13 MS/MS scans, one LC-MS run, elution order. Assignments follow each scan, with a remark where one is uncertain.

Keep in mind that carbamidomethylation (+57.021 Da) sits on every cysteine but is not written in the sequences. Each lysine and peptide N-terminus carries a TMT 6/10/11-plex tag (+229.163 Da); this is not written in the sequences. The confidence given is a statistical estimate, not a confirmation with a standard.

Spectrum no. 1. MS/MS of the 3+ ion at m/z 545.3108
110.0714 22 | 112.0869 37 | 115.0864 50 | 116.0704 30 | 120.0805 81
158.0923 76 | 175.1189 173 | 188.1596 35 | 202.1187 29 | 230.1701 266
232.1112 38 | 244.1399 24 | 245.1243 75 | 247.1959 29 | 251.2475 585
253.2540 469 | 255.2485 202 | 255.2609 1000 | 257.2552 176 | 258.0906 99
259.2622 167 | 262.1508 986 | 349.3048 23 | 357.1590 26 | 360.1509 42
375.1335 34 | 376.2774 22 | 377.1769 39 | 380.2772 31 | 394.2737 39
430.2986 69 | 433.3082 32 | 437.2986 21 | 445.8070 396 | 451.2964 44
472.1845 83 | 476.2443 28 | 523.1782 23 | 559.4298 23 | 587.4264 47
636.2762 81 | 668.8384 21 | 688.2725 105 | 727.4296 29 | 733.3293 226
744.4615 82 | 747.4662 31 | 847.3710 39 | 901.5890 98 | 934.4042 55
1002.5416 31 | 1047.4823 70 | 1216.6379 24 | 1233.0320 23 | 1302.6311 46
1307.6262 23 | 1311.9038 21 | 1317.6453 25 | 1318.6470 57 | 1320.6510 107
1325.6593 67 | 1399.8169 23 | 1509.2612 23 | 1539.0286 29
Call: KLSNPCVDSR
Assignment confidence: 99%
Calculated mass: 1632.9023 Da; Mass error: +5.0 ppm; Backbone bonds with an ion: 9 of 9; From protein: SH3 domain-containing protein (MGAL_10B074270, A0A8B6F175)
Matched peaks: 112.0869 is imm. R-NH3; 158.0923 is y1-NH3; 175.1189 is y1; 230.1701 is cleaved tag; 244.1399 is y2-H2O; 245.1243 is y2-NH3; 262.1508 is y2; 357.1590 is internal-PCV; 360.1509 is y3-NH3; 375.1335 is internal-CVD; 377.1769 is y3; 394.2737 is b3 2+; 451.2964 is b4 2+; 472.1845 is internal-PCVD; 476.2443 is y4; 559.4298 is a1; 587.4264 is b1; 636.2762 is y5; 733.3293 is y6; 847.3710 is y7; 901.5890 is b4; 934.4042 is y8; 1047.4823 is y9

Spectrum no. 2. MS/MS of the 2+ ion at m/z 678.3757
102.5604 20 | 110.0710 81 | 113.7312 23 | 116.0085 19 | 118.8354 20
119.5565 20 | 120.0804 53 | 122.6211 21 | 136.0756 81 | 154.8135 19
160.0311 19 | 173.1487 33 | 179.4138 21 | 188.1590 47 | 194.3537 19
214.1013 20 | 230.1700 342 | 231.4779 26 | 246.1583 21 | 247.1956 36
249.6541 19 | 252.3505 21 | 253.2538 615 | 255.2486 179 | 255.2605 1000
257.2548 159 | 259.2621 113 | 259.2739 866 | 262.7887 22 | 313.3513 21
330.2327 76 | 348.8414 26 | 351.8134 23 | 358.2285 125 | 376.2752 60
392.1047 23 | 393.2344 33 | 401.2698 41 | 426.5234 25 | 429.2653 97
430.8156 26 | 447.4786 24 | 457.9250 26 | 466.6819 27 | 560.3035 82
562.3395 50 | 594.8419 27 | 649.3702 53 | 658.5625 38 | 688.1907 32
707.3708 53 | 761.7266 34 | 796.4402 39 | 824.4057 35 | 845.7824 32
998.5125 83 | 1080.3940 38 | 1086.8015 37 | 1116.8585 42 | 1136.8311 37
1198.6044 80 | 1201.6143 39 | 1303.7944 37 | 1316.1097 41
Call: QAMFSGEK
Assignment confidence: 90%
Calculated mass: 1354.7321 Da; Mass error: +3.5 ppm; Backbone bonds with an ion: 6 of 7; From protein: Glucose-6-phosphate isomerase (MGAL_10B071331, A0A8B6H328)
Matched peaks: 120.0804 is imm. F; 230.1700 is cleaved tag; 330.2327 is a1; 358.2285 is b1; 376.2752 is y1; 401.2698 is a2; 429.2653 is b2; 560.3035 is b3; 562.3395 is y3; 649.3702 is y4; 707.3708 is b4; 796.4402 is y5; 998.5125 is y7

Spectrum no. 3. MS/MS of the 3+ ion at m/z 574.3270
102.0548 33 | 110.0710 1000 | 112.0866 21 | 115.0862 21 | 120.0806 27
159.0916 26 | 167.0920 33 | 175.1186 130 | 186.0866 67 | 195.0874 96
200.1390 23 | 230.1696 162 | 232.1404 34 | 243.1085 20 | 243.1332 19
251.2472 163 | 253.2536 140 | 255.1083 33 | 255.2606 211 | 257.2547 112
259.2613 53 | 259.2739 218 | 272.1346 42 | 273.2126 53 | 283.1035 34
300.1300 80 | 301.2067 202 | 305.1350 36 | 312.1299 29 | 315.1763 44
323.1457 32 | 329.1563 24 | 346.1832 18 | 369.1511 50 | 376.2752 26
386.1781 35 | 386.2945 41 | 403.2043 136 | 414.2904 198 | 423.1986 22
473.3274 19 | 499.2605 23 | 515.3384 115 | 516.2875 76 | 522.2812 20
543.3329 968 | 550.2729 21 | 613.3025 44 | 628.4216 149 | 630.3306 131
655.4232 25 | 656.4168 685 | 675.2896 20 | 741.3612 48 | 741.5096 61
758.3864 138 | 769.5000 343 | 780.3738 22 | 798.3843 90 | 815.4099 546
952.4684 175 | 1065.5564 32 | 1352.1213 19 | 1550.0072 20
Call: AIELLHGQNIGGNR
Assignment confidence: 99%
Calculated mass: 1719.9583 Da; Mass error: +0.5 ppm; Backbone bonds with an ion: 12 of 13; From protein: RRM domain-containing protein (MGAL_10B062529, A0A8B6EXY4)
Matched peaks: 102.0548 is imm. E; 110.0710 is imm. H; 112.0866 is imm. R-NH3; 167.0920 is internal-HG-CO; 175.1186 is y1; 186.0866 is internal-GQ; 195.0874 is internal-HG; 230.1696 is cleaved tag; 243.1085 is internal-QN; 243.1332 is internal-IE; 272.1346 is y2-NH3; 273.2126 is a1; 300.1300 is internal-GQN; 301.2067 is b1; 323.1457 is internal-HGQ; 329.1563 is y3-NH3; 346.1832 is y3; 386.1781 is y4-NH3; 386.2945 is a2; 403.2043 is y4; 414.2904 is b2; 499.2605 is y5-NH3; 515.3384 is a3; 516.2875 is y5; 543.3329 is b3; 613.3025 is y6-NH3; 628.4216 is a4; 630.3306 is y6; 656.4168 is b4; 741.3612 is y7-NH3; 741.5096 is a5; 758.3864 is y7; 769.5000 is b5; 798.3843 is y8-NH3; 815.4099 is y8; 952.4684 is y9; 1065.5564 is y10

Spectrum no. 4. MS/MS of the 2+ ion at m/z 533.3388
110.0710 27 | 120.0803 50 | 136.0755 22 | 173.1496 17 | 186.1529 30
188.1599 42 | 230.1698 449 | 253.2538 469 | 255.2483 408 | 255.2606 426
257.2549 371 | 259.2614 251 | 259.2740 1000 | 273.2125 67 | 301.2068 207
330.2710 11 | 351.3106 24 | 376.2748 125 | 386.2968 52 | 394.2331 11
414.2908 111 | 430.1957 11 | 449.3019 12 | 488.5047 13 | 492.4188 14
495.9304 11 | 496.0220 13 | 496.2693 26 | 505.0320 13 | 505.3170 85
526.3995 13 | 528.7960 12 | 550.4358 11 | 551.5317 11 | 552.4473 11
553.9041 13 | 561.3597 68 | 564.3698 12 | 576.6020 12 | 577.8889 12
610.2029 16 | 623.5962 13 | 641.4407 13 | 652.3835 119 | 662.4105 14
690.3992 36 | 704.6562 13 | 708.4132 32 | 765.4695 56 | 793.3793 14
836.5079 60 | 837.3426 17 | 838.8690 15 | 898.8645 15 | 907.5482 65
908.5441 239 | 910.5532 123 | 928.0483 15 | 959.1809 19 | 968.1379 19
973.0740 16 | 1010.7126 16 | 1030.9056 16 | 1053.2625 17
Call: ALHLLNR
Assignment confidence: 65%
Runners-up: other [35%]
Matched peaks: 110.0710 is imm. H; 230.1698 is cleaved tag; 273.2125 is a1; 301.2068 is b1; 386.2968 is a2; 414.2908 is b2; 652.3835 is y5; 765.4695 is y6

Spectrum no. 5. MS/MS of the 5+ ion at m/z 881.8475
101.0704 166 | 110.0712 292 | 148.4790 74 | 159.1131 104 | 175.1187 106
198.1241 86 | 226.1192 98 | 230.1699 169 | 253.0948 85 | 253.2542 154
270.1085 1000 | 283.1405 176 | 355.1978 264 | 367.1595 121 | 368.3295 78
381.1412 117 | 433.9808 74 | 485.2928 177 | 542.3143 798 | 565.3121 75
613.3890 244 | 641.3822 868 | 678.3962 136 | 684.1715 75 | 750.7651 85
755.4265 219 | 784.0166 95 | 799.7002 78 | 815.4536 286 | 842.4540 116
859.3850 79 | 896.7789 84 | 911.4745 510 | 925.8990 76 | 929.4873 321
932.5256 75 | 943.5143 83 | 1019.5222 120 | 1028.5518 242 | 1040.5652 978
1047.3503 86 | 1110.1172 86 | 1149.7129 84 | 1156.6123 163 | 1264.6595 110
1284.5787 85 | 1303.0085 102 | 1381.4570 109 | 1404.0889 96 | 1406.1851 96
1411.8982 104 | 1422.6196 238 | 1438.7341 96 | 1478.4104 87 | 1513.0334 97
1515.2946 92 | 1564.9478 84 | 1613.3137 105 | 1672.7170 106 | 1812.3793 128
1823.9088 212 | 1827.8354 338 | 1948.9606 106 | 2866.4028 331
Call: SPAGVNSSVQPGDLPGQYQEQGRPSVFESHPQHLYGVAR
Assignment confidence: 90%
Calculated mass: 4404.1838 Da; Mass error: +3.9 ppm; Backbone bonds with an ion: 16 of 38; From protein: LIM zinc-binding domain-containing protein (MGAL_10B005440, A0A8B6GV25)
Matched peaks: 101.0704 is imm. Q; 110.0712 is imm. H; 175.1187 is y1; 198.1241 is internal-QP-CO; 226.1192 is internal-QP; 230.1699 is cleaved tag; 270.1085 is internal-PGD; 283.1405 is internal-QPG; 485.2928 is b3; 542.3143 is b4; 565.3121 is y5; 613.3890 is a5; 641.3822 is b5; 678.3962 is y6; 755.4265 is b6; 815.4536 is y7; 842.4540 is b7; 911.4745 is b8-H2O; 929.4873 is b8; 943.5143 is y8; 1028.5518 is b9; 1040.5652 is y9; 1156.6123 is b10; 1264.6595 is y11; 1823.9088 is y16

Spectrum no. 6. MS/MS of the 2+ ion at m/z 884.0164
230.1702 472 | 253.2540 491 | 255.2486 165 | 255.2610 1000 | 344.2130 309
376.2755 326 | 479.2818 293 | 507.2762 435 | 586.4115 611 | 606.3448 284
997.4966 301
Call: NYVYNNAIPIK
Assignment confidence: 99%
Calculated mass: 1766.0133 Da; Mass error: +2.8 ppm; Backbone bonds with an ion: 6 of 10; From protein: Niemann-Pick C2 protein (MGAL_10B001793, A0A8B6F0S7)
Matched peaks: 230.1702 is cleaved tag; 344.2130 is b1; 376.2755 is y1; 479.2818 is a2; 507.2762 is b2; 586.4115 is y3; 606.3448 is b3; 997.4966 is b6

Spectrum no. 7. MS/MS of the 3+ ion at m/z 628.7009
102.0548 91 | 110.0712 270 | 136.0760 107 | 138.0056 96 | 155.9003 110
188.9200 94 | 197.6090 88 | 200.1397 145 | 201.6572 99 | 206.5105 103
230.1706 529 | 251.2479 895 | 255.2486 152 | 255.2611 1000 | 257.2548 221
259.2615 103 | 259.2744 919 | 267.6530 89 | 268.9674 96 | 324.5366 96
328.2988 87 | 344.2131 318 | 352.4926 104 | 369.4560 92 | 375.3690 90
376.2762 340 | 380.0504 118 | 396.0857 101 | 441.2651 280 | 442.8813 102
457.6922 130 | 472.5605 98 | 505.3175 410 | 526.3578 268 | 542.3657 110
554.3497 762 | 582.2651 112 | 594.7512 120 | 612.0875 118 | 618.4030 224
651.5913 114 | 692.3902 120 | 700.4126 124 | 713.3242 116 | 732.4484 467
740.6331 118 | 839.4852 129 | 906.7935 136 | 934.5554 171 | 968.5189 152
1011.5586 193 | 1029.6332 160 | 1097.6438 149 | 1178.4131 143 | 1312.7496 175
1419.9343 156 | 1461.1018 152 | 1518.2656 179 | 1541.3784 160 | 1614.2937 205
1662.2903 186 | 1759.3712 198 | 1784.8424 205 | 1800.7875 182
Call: NPLPSTEAINLEK
Assignment confidence: 99%
Calculated mass: 1883.0770 Da; Mass error: +2.1 ppm; Backbone bonds with an ion: 9 of 12
Matched peaks: 102.0548 is imm. E; 230.1706 is cleaved tag; 344.2131 is b1; 376.2762 is y1; 441.2651 is b2; 505.3175 is y2; 526.3578 is a3; 554.3497 is b3; 618.4030 is y3; 732.4484 is y4; 839.4852 is b6; 968.5189 is b7

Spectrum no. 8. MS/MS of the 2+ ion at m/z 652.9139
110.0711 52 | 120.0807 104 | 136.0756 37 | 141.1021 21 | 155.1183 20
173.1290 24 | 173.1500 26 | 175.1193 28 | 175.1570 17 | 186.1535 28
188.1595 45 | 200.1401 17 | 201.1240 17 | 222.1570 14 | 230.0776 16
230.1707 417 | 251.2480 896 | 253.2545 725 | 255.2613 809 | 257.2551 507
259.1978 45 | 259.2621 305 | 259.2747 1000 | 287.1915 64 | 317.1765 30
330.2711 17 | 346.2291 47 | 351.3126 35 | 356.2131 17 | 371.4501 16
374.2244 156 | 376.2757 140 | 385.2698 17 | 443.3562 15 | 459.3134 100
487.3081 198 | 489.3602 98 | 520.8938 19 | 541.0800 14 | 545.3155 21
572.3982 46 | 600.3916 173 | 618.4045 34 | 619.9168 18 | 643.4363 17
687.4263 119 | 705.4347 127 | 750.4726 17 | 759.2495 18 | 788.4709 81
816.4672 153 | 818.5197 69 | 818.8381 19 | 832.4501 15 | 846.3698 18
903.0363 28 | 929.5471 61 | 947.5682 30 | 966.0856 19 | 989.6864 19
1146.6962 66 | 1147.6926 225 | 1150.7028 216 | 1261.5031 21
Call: GSLLSELK
Assignment confidence: 99%
Calculated mass: 1303.8117 Da; Mass error: +1.2 ppm; Backbone bonds with an ion: 7 of 7; From protein: Insulysin (MGAL_10B062710, A0A8B6DTU3)
Matched peaks: 230.1707 is cleaved tag; 259.1978 is a1; 287.1915 is b1; 346.2291 is a2; 356.2131 is b2-H2O; 374.2244 is b2; 376.2757 is y1; 459.3134 is a3; 487.3081 is b3; 489.3602 is y2; 572.3982 is a4; 600.3916 is b4; 618.4045 is y3; 687.4263 is b5; 705.4347 is y4; 788.4709 is a6; 816.4672 is b6; 818.5197 is y5; 929.5471 is b7

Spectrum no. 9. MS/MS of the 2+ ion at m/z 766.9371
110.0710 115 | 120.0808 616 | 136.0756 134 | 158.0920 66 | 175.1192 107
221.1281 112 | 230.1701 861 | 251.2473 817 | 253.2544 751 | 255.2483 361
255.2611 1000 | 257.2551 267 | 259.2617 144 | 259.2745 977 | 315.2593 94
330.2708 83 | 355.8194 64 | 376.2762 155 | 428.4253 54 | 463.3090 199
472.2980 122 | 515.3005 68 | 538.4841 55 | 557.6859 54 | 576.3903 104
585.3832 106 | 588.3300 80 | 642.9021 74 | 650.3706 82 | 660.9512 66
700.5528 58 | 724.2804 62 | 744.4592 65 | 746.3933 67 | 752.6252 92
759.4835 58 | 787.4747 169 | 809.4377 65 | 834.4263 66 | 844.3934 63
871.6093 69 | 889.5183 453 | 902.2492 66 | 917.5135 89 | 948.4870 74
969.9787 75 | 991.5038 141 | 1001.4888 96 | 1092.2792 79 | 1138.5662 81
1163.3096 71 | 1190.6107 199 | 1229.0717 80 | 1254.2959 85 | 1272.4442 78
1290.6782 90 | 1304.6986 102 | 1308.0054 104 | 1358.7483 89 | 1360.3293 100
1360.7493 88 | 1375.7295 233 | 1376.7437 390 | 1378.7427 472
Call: LELTTPFQQAR
Assignment confidence: 90%
Calculated mass: 1531.8561 Da; Mass error: +2.3 ppm; Backbone bonds with an ion: 5 of 10; From protein: Vitellogenin domain-containing protein (MGAL_10B068583, A0A8B6DJL7)
Matched peaks: 120.0808 is imm. F; 158.0920 is y1-NH3; 175.1192 is y1; 230.1701 is cleaved tag; 315.2593 is a1; 472.2980 is b2; 585.3832 is b3; 746.3933 is y6; 759.4835 is a5; 787.4747 is b5; 948.4870 is y8; 1190.6107 is y10; 1358.7483 is b10

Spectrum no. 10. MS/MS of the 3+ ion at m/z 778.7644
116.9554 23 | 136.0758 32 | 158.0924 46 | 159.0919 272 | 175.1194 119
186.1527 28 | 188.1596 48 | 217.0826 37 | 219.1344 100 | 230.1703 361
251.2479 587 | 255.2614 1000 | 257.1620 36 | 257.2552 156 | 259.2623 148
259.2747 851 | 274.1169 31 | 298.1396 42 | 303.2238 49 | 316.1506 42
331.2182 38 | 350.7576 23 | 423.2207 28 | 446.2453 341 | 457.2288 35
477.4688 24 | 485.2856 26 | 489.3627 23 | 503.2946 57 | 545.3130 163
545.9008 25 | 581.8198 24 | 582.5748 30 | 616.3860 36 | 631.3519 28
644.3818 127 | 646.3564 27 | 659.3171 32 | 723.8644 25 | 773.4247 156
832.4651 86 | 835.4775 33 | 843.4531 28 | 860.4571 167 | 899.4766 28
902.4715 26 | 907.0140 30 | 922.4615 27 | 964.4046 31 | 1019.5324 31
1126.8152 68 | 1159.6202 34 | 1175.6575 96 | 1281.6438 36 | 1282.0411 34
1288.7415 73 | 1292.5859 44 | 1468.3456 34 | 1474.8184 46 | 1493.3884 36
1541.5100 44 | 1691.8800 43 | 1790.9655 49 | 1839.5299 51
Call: TDVVESWIADKETQVR
Assignment confidence: 99%
Calculated mass: 2333.2633 Da; Mass error: +3.5 ppm; Backbone bonds with an ion: 10 of 15; From protein: Spectrin alpha (MGAL_10B045158, A0A8B6D810)
Matched peaks: 158.0924 is y1-NH3; 159.0919 is imm. W; 175.1194 is y1; 230.1703 is cleaved tag; 257.1620 is y2-NH3; 298.1396 is internal-VES-H2O; 303.2238 is a1; 316.1506 is internal-VES; 331.2182 is b1; 446.2453 is b2; 485.2856 is y4-H2O; 503.2946 is y4; 545.3130 is b3; 616.3860 is a4; 644.3818 is b4; 773.4247 is b5; 832.4651 is a6; 860.4571 is b6; 1159.6202 is b8; 1175.6575 is y8; 1288.7415 is y9; 1474.8184 is y10

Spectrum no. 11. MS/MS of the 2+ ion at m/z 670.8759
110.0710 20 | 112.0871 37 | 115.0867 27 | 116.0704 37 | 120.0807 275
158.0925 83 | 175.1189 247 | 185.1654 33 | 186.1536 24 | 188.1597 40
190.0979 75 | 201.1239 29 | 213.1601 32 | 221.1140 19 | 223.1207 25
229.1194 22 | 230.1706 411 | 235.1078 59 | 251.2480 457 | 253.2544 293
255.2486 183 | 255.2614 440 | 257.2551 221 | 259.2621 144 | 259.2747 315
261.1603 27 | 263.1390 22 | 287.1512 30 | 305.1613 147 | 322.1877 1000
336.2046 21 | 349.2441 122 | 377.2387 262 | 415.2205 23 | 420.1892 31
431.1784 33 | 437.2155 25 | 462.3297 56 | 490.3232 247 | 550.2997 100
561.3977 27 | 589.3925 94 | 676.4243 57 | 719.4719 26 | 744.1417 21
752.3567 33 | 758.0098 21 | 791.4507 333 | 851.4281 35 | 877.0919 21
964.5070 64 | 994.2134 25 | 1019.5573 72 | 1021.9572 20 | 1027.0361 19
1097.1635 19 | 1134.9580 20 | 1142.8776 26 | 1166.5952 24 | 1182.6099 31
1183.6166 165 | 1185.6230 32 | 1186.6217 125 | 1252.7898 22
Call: FLVSDIDFR
Assignment confidence: 99%
Calculated mass: 1339.7339 Da; Mass error: +2.5 ppm; Backbone bonds with an ion: 8 of 8; From protein: Link domain-containing protein (MGAL_10B058414, A0A8B6BRW7)
Matched peaks: 112.0871 is imm. R-NH3; 120.0807 is imm. F; 158.0925 is y1-NH3; 175.1189 is y1; 185.1654 is internal-LV-CO; 201.1239 is internal-DI-CO; 213.1601 is internal-LV; 229.1194 is internal-DI; 230.1706 is cleaved tag; 305.1613 is y2-NH3; 322.1877 is y2; 349.2441 is a1; 377.2387 is b1; 415.2205 is internal-LVSD; 420.1892 is y3-NH3; 431.1784 is internal-SDID; 437.2155 is y3; 462.3297 is a2; 490.3232 is b2; 550.2997 is y4; 561.3977 is a3; 589.3925 is b3; 676.4243 is b4; 752.3567 is y6; 791.4507 is b5; 851.4281 is y7; 964.5070 is y8; 1019.5573 is b7

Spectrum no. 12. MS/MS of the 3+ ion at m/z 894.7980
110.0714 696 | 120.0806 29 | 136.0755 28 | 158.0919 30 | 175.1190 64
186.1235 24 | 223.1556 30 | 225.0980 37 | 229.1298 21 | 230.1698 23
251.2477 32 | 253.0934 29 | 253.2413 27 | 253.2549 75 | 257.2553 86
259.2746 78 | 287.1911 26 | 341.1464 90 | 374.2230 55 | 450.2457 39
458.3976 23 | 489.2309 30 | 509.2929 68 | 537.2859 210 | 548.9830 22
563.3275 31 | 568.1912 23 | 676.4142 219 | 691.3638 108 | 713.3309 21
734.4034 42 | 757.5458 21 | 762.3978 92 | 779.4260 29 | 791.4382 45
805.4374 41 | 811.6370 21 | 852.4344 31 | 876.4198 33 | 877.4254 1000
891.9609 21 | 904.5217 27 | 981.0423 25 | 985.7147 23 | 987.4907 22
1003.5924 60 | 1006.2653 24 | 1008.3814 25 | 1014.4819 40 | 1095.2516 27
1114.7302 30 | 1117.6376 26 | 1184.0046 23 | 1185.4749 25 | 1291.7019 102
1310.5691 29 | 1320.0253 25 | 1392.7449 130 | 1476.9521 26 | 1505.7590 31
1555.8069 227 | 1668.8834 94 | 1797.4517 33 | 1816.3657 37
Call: GSYPGADHIYTSSNVLDIIGFAR
Assignment confidence: 99%
Calculated mass: 2681.3652 Da; Mass error: +2.6 ppm; Backbone bonds with an ion: 18 of 22; From protein: beta-N-acetylhexosaminidase (B0FN50)
Matched peaks: 110.0714 is imm. H; 120.0806 is imm. F; 136.0755 is imm. Y; 158.0919 is y1-NH3; 175.1190 is y1; 225.0980 is internal-DH-CO; 229.1298 is y2-NH3; 230.1698 is cleaved tag; 253.0934 is internal-DH; 287.1911 is b1; 341.1464 is internal-PGAD; 374.2230 is b2; 450.2457 is y4; 509.2929 is a3; 537.2859 is b3; 563.3275 is y5; 676.4142 is y6; 691.3638 is b5; 734.4034 is a6; 762.3978 is b6; 791.4382 is y7; 877.4254 is b7; 904.5217 is y8; 1003.5924 is y9; 1014.4819 is b8; 1117.6376 is y10; 1291.7019 is y12; 1392.7449 is y13; 1555.8069 is y14; 1668.8834 is y15

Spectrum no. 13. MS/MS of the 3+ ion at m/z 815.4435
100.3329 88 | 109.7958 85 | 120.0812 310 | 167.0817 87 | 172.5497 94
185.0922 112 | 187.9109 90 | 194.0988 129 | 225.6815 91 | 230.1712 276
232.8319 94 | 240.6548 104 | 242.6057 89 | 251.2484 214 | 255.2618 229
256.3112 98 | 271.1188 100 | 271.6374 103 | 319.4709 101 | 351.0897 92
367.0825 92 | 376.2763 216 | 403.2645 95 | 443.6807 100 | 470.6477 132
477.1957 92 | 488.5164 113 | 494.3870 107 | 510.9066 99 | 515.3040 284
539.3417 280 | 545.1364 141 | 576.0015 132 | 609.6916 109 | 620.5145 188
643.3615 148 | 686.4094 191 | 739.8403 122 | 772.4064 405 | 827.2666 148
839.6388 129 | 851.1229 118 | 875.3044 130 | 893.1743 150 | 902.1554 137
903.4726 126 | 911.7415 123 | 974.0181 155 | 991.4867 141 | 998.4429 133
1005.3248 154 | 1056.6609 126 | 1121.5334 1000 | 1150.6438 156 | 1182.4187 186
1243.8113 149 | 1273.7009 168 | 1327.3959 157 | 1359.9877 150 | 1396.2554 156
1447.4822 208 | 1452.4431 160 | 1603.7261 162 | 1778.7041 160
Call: IGDQEFSDIPSLLNFYK
Assignment confidence: 90%
Calculated mass: 2443.3041 Da; Mass error: +1.9 ppm; Backbone bonds with an ion: 7 of 16; From protein: Proto-oncogene C-crk (MGAL_10B014423, A0A8B6EKI7)
Matched peaks: 120.0812 is imm. F; 230.1712 is cleaved tag; 376.2763 is y1; 515.3040 is b3; 539.3417 is y2; 643.3615 is b4; 686.4094 is y3; 772.4064 is b5; 1121.5334 is b8

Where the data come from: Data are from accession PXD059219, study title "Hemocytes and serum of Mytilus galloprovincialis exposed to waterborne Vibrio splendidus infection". Sample source (organism): Mytilus galloprovincialis. Hemolymph pools centrifuged into hemocytes and serum; urea/thiourea/CHAPS lysis, acetone precipitation, TCEP/IAA, trypsin digestion; TMT-10plex labelling (5 control, 5 infected), high-pH reversed-phase fractionation into 8 fractions; nanoLC-MS/MS on LTQ-Orbitrap Elite. Recorded for this sample: run type: fraction series; material: hemocytes; tmt mix: 5 control and 5 Vibrio splendidus infected pools; fraction: high pH fraction 6. Protease used: trypsin. Instrument used: LTQ Orbitrap Elite.